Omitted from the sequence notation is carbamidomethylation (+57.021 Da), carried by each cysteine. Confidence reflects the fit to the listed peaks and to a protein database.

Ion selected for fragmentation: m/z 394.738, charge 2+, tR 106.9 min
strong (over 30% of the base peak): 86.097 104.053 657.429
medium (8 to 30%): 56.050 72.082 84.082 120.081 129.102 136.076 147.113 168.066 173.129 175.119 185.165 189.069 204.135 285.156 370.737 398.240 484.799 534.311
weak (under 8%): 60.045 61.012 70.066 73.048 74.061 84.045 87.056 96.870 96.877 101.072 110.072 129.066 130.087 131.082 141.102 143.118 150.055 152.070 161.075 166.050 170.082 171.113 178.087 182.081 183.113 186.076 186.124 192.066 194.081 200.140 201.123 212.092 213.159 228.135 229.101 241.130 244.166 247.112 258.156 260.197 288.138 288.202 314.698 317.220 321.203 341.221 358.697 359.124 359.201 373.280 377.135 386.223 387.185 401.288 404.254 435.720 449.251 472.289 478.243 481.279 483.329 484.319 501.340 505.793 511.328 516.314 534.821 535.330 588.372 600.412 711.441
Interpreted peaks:
72.082  imm. V
84.045  imm. Q-NH3
84.082  imm. K-NH3
86.097  imm. L/I
101.072  imm. Q
104.053  imm. M
129.102  y1-H2O
130.087  y1-NH3
147.113  y1
161.075  a2
189.069  b2
200.140  internal VQ-CO
228.135  internal VQ
260.197  y2
285.156  internal GVQ
288.138  b3
341.221  internal VQL
373.280  y3
386.223  prec-NH3^2
398.240  internal GVQL
483.329  y4-H2O
501.340  y4
600.412  y5
657.429  y6
Possible sequences:
  MGVQLIK - 99%
Chemical formula: C35H65N9O9S
Calculated monoisotopic mass: 787.4626 Da
Matched intensity: 54%
Backbone bonds with an ion: 6 of 6
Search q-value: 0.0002
Precursor neutral mass: 787.461 Da

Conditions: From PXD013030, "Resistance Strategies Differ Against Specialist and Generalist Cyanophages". Conditions of this sample: organism: Synechococcus; treatment: cyanophage infection. For digestion, trypsin was used. Fragmentation by HCD; spectra measured on Q Exactive.